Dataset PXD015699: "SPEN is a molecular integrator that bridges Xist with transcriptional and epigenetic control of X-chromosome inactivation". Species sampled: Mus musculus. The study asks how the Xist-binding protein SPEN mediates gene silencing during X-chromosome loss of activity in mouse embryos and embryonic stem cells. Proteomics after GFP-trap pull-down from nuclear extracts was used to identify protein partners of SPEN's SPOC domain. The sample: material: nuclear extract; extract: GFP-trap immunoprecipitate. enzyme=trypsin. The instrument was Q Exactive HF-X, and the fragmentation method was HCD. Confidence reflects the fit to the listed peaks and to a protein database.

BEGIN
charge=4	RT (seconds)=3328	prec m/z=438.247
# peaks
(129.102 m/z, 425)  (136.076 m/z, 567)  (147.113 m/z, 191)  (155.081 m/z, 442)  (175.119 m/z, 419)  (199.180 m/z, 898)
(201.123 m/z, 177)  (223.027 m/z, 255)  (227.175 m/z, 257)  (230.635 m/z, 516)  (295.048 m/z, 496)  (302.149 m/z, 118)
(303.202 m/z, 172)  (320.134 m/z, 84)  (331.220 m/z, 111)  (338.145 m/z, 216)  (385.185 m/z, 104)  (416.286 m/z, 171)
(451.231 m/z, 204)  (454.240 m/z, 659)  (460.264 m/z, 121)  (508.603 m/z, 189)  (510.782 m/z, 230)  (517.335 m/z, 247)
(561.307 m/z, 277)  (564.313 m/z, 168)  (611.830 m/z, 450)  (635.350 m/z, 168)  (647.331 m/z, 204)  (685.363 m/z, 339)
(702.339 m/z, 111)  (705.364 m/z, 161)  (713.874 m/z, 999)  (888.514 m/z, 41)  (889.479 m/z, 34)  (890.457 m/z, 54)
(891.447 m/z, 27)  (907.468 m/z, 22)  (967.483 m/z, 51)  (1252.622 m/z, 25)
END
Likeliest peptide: LLPGFTTLGFKDERR
ID confidence: 99%
Modifications: none | Cleavages seen: 10 of 14 | Stretches of unproven order: G9-D12
Identified fragments: [(175.119, "y1 +R"), (331.220, "y2 +R"), (460.264, "y3 +E"), (230.635, "y3^2"), (907.468, "y7"), (454.240, "y7^2"), (510.782, "y8^2 +L"), (561.307, "y9^2 +T"), (611.830, "y10^2 +T"), (685.363, "y11^2 +F"), (713.874, "y12^2 +G"), (508.603, "y13^3 +P"), (227.175, "b2 +LL"), (705.364, "y12-NH3^2"), (199.180, "a2"), (155.081, "internal-PG"), (302.149, "internal-PGF")]
Likely also present: EHALLAYTLGVK [z=3] - y1 147.113, y3 303.202, b3 338.145, y4 416.286, b4 451.231, y5 517.335, b5 564.313, b6 635.350